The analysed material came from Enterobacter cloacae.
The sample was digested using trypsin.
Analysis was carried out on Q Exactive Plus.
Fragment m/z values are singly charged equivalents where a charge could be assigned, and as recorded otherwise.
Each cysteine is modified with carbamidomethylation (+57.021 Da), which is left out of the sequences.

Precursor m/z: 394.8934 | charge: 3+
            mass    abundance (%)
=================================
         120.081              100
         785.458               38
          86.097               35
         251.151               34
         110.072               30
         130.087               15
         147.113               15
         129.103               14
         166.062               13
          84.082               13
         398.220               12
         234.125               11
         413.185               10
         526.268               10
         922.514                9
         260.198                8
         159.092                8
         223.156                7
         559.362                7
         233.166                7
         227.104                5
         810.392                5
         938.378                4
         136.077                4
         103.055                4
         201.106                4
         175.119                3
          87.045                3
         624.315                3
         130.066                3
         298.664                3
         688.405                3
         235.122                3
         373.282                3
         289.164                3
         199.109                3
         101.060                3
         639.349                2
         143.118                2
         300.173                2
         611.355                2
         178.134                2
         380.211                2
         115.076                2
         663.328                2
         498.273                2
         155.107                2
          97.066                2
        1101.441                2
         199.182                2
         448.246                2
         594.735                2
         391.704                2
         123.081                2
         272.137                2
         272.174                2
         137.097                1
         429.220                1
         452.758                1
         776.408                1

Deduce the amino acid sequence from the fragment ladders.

The 3+ precursor ion, m/z 394.8934, has neutral mass 1181.658 Da.

y series, read from the C-terminus, beginning at water plus a proton (19.018):
y1 147.113: +128.095 = K
y2 260.198: +113.085 = L/I
y3 373.282: +113.084 = L/I
y4 559.362: +186.080 = W
y5 688.405: +129.043 = E
y6 785.458: +97.053 = P
y7 922.514: +137.056 = H
Subtracting the last y ion from MH+: 260.15 = possibly F + L/I (order not shown)

b-ion ladder, read starting at the N-terminus, from a single proton (1.007):
b? 398.220: +397.213 = a gap, left open
b? 624.315: +226.095 = possibly E + P (order not shown)
b? 810.392: +186.077 = W
Remaining mass between the last b ion and MH+ - H2O: 354.26 = a gap, left open

Together the steps give [260.15 Da]HPEWLLK, with each open stretch written as its mass. I and L are not distinguished.

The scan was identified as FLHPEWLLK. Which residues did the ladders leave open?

260.15 = FL (calculated 260.152)
The peptide's calculated mass is 1181.660 Da.

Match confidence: 0.99
Fragment assignments: 84.082: Imm-K-NH3 | 86.097: Imm-L/I | 110.072: Imm-H | 120.081: Imm-F | 129.103: y1-H2O | 130.087: y1-NH3 | 147.113: y1 | 159.092: Imm-W | 199.109: internal PE-CO | 223.156: internal LH-CO | 227.104: internal PE | 233.166: a2 | 251.151: internal LH | 260.198: y2 | 272.174: internal WL-CO | 300.173: internal WL | 373.282: y3 | 380.211: b3-H2O | 398.220: b3 | 413.185: internal PEW | 452.758: y7-H2O++ | 526.268: internal PEWL | 559.362: y4 | 624.315: b5 | 639.349: internal PEWLL | 688.405: y5 | 785.458: y6 | 810.392: b6 | 922.514: y7